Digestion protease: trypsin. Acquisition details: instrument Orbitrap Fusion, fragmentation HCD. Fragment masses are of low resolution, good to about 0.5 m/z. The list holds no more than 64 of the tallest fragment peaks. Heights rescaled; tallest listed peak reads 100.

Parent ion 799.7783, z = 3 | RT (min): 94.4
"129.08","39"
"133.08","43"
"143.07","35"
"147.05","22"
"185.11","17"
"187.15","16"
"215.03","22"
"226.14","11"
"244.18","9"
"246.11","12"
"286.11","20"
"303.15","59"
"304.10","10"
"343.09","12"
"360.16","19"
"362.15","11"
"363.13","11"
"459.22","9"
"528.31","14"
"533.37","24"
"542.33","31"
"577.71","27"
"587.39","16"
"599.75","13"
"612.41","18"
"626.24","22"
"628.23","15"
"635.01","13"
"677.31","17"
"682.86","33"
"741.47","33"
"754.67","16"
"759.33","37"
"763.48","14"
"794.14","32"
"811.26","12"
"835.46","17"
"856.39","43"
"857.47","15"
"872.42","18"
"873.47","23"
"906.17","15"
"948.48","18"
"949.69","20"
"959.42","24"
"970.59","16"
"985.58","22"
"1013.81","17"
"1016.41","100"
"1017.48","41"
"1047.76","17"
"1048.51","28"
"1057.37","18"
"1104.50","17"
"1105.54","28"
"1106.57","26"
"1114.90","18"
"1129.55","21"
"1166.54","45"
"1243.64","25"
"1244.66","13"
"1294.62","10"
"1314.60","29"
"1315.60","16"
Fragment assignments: 129.08 -> y1-H2O, 147.05 -> y1, 246.11 -> y2, 303.15 -> b2, 343.09 -> y3-NH3, 360.16 -> y3, 459.22 -> y4, 542.33 -> b9++, 577.71 -> b10++, 587.39 -> y5, 628.23 -> b5, 635.01 -> b11++, 682.86 -> b12-H2O++ or b12-NH3++, 741.47 -> b6, 759.33 -> y7, 763.48 -> b14++, 856.39 -> b7, 857.47 -> b7 isotope, 872.42 -> y8, 906.17 -> b17++, 959.42 -> y9, 1016.41 -> y10, 1017.48 -> y10 isotope, 1048.51 -> y20++, 1129.55 -> y11, 1243.64 -> y12, 1244.66 -> y12 isotope, 1314.60 -> y13, 1315.60 -> y13 isotope
Candidates:
1) (carb)-MQVILLDKVANLGSLGDQVNVK: likely